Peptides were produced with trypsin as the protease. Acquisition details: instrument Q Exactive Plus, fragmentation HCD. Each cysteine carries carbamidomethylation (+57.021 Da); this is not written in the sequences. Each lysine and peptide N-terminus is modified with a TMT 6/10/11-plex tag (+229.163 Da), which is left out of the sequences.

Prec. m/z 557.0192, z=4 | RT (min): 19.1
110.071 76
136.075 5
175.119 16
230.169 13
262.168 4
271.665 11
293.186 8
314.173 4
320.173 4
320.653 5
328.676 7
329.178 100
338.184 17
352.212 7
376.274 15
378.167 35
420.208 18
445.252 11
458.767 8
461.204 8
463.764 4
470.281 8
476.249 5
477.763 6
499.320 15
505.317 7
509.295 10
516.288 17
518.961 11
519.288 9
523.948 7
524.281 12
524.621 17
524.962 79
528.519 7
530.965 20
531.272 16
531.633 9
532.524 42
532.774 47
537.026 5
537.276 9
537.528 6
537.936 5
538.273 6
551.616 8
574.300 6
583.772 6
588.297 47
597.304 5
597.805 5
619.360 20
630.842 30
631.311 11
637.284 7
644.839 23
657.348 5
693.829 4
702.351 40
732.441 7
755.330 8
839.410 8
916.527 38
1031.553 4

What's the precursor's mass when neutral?
(m/z − 1.00728) × 4 = 2224.048 Da.

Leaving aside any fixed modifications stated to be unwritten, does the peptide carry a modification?
Yes: phosphorylation on T5.

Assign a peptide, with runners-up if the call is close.
HRWPT[+79.9663]GDNIHADNQVR, very high, 99%

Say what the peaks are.
110.071 = Imm-H | 532.774 = parent-H3PO4++++ M+1 | 588.297 = b8-H3PO4++ | 532.524 = parent-H3PO4++++ | 702.351 = y6 | 644.839 = b9-H3PO4++ | 420.208 = y7++ | 516.288 = y4 | 531.272 = b7-H3PO4++ | 175.119 = y1 | 230.169 = cleaved tag | 445.252 = b5-H3PO4++ | 631.311 = y5 | 839.410 = y7 | 505.317 = b2-H2O | 637.284 = b8++ | 262.168 = b2++ | 693.829 = b9++

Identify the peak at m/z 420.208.
The peak at m/z 420.208 comes from y7++, that is, the last 7 residues (HADNQVR), charge 2+.

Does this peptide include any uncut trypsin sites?
Uncut after R2; total 1.